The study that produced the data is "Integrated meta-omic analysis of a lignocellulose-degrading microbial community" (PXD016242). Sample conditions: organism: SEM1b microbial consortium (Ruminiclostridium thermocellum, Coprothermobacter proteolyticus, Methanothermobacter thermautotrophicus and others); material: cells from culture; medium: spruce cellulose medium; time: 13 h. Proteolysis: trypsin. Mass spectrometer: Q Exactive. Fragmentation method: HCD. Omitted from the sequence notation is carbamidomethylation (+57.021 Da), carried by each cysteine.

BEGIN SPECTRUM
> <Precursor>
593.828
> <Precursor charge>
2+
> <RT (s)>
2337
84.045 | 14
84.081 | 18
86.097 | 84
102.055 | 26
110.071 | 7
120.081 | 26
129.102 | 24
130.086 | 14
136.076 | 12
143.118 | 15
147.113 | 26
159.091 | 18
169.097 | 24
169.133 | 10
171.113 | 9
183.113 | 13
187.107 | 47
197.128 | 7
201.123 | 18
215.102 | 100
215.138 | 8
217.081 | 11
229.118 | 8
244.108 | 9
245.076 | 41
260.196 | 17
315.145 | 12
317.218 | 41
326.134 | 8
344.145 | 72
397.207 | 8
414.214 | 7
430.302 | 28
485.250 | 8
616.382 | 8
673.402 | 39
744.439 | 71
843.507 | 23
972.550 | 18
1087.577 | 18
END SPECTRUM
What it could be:
* VDEVAGWLGLK | 99%
Mods: none; Molecular formula: C55H87N13O16; Calculated monoisotopic mass: 1185.6394 Da; Explained intensity: 87%; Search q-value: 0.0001; Protein's organism: Coprothermobacter proteolyticus; Precursor neutral mass: 1185.641 Da
Fragment annotation: y1 147.113, y2 260.196, y3 317.218, y4 430.302, y5 616.382, y6 673.402, y7 744.439, y8 843.507, y9 972.550, y10 1087.577, b2 215.102, b3 344.145, y1-H2O 129.102, y1-NH3 130.086, b3-H2O 326.134, a2 187.107, internal-VA-CO 143.118, internal-VA 171.113, internal-EV-CO 201.123, internal-DE-CO 217.081, internal-EV 229.118, internal-GW 244.108, internal-DE 245.076, internal-AGW 315.145, internal-VAGW 414.214, Imm-E-H2O 84.045, Imm-K-NH3 84.081, Imm-L/I 86.097, Imm-E 102.055, Imm-W 159.091